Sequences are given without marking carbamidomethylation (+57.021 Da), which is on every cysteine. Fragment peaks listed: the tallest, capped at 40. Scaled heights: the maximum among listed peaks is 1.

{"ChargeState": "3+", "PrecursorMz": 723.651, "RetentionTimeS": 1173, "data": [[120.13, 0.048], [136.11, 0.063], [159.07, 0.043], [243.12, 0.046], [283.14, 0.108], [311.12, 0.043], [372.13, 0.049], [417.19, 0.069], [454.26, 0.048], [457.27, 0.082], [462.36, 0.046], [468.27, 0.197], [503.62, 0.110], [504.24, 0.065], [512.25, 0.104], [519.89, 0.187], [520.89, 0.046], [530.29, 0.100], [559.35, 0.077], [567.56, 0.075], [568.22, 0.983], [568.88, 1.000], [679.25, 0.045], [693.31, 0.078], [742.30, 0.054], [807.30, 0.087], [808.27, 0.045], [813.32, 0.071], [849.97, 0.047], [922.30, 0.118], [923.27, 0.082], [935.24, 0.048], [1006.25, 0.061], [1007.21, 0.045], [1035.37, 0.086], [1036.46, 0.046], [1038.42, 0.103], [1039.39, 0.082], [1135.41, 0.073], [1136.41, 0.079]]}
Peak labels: y3 +QNR (417.19); y4 +L (530.29); y5 +Y (693.31); y6 +N (807.30); y7 +D (922.30); y8 +L (1035.37); b7 (935.24); b7^2 (468.27); b8 +A (1006.25); b8^2 (503.62); b9^2 +Q (567.56); y4-H2O (512.25); immonium Y (136.11); y6 13C (808.27); y7 13C (923.27); b8 13C (1007.21); y8 13C (1036.46)
Call: (+42.01)-MEHHEDNAQLDNYLQNR
Match probability: 99%
Chemical formula: C89H133N29O33S
Share of listed intensity explained: 29%
Bond coverage: 8 of 16
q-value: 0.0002
Source protein: 205 kDa microtubule-associated protein (Map205, P23226)
Protein's organism: Drosophila melanogaster
Order not fixed by the main ion series: M1-N7, Q15-R17

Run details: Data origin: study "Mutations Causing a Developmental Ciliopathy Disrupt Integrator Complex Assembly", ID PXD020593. Organisms in this study: Drosophila melanogaster and Homo sapiens. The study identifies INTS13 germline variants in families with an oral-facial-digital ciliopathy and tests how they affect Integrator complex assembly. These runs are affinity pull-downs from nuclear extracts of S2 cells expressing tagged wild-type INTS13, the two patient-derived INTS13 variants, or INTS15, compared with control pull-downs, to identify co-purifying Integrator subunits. The sample: strain: S2. Enzyme: trypsin. The mass spectrometer used for acquisition was Orbitrap Fusion. Fragment tolerance: 0.5 m/z.